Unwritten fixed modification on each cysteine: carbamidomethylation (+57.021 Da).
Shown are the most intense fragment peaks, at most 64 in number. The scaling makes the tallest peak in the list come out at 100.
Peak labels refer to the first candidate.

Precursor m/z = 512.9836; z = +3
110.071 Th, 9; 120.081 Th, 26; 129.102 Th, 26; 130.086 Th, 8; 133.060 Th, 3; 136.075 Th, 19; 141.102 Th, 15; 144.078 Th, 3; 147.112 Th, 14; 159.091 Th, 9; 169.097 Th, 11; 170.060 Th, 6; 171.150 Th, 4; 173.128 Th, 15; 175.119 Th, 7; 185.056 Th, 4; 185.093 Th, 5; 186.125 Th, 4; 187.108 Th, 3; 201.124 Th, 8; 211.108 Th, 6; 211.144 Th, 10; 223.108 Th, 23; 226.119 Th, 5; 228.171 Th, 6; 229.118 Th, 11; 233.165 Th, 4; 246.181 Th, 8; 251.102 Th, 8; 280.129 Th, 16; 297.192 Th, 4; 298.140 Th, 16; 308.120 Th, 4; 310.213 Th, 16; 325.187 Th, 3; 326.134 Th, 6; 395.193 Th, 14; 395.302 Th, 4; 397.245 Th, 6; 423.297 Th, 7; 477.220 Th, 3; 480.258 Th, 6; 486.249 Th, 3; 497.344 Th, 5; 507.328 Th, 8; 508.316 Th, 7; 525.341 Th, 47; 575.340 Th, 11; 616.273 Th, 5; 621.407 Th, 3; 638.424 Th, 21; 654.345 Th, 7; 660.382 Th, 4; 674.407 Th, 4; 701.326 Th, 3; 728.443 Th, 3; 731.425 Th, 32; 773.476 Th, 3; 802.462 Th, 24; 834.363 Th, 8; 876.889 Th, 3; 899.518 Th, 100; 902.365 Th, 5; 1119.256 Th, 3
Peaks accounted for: y1 (147.112); y2 (246.181); y5 (575.340); y6 (674.407); y7 (731.425); y8 (802.462); y9 (899.518); b5 (525.341); b6 (638.424); y1-H2O (129.102); y1-NH3 (130.086); y2-H2O (228.171); b5-H2O (507.328); b5-NH3 (508.316); a5 (497.344); int. PA-CO (141.102); int. PA (169.097); int. VT-CO (173.128); int. SP (185.093); int. VT (201.124); int. VE-H2O (211.108); int. PI (211.144); int. PAG (226.119); int. VE (229.118); int. PIV (310.213); int. PAGV (325.187); int. SPIV (397.245); int. PIVI (423.297)
ID: KSPIVIPAGVTVEVK
P(correct): 99%
Modifications: none; Theoretical neutral mass: 1535.9287 Da; Error: +0.2 ppm; Source protein: Large ribosomal subunit protein uL6 (rplF, A5FN06); Taxon: Flavobacterium johnsoniae; Peptide ends: one end was not made by the enzyme; Residues whose order the peaks leave open: K1-V5, T11-E13

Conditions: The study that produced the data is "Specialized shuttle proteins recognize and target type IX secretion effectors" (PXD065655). Species of origin: Flavobacterium johnsoniae. Recorded for this sample: strain: CJ1827 (streptomycin-resistant derivative of ATCC 17061); material: cell lysate; medium: Casitone Yeast Extract (CYE); extract: anti-GFP co-immunoprecipitation after DSSO cross-linking. The protease here was trypsin. Acquisition was done on Q Exactive Plus. The peak lists were processed by MaxQuant, which moves fragments of known charge to their 1+ m/z.